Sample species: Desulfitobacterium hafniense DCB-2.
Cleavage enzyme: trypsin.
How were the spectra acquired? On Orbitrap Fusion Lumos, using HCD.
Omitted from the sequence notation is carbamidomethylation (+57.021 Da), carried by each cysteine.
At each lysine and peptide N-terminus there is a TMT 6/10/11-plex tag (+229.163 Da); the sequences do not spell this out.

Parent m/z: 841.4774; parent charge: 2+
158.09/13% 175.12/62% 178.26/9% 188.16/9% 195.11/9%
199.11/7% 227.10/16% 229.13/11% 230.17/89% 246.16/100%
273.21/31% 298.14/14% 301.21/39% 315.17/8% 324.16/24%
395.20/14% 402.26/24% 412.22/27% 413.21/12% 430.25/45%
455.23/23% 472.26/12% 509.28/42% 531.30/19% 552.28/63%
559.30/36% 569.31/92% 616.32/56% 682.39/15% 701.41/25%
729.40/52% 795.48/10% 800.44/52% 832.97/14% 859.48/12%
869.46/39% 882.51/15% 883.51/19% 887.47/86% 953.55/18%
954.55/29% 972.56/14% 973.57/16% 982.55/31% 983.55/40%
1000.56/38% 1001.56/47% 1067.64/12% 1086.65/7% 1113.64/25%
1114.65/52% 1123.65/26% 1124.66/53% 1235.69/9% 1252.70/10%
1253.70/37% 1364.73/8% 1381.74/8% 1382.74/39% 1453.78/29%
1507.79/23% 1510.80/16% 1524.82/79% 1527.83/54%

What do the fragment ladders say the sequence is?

Charge 2+ and m/z 841.4774 put the neutral mass of the precursor at 1680.940 Da.

Stepping through the y ions from the C-terminus, beginning from water plus a proton (19.018):
y1 175.12: +156.10 = R
y2 246.16: +71.04 = A
y4 472.26: +226.10 = a gap (could be E + P, in either order)
y5 569.31: +97.05 = P
y6 682.39: +113.08 = L/I
y7 795.48: +113.09 = L/I
y8 882.51: +87.03 = S
y9 953.55: +71.04 = A
y11 1123.65: +170.10 = a gap (could be A + V, or G + L/I, in either order)
y12 1252.70: +129.05 = E
y13 1381.74: +129.04 = E
Step from the last y ion to MH+: 300.21 = A with the terminal +229.16

The b series is read from the N-terminus and starts from a proton (1.007):
b1 301.21: +300.20 = A with the terminal +229.16
b2 430.25: +129.04 = E
b3 559.30: +129.05 = E
b4 616.32: +57.02 = G
b5 729.40: +113.08 = L/I
b6 800.44: +71.04 = A
b7 887.47: +87.03 = S
b8 1000.56: +113.09 = L/I
b9 1113.64: +113.08 = L/I

These steps get as far as AEEGLASLLP[226.10 Da]AR, leaving the gaps open. Each L may be isoleucine.

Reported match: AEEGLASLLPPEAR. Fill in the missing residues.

226.10: PE, 226.095 by calculation
Total: 1680.925 Da calculated, 1680.940 Da from the precursor.

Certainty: high, 99%
Fragment assignments:
175.12 → y1
246.16 → y2
472.26 → y4
569.31 → y5
682.39 → y6
795.48 → y7
882.51 → y8
953.55 → y9
1123.65 → y11
1252.70 → y12
1381.74 → y13
301.21 → b1
430.25 → b2
559.30 → b3
616.32 → b4
729.40 → b5
800.44 → b6
887.47 → b7
1000.56 → b8
1113.64 → b9
158.09 → y1-17
229.13 → y2-17
455.23 → y4-17
552.28 → y5-17
869.46 → b7-18
982.55 → b8-18
273.21 → a1
402.26 → a2
531.30 → a3
701.41 → a5
859.48 → a7
972.56 → a8
195.11 → internal PP
199.11 → internal PE-28
227.10 → internal PE
298.14 → internal PEA
324.16 → internal PPE
395.20 → internal PPEA
230.17 → intact tag
973.57 → a8 isotope
1001.56 → b8 isotope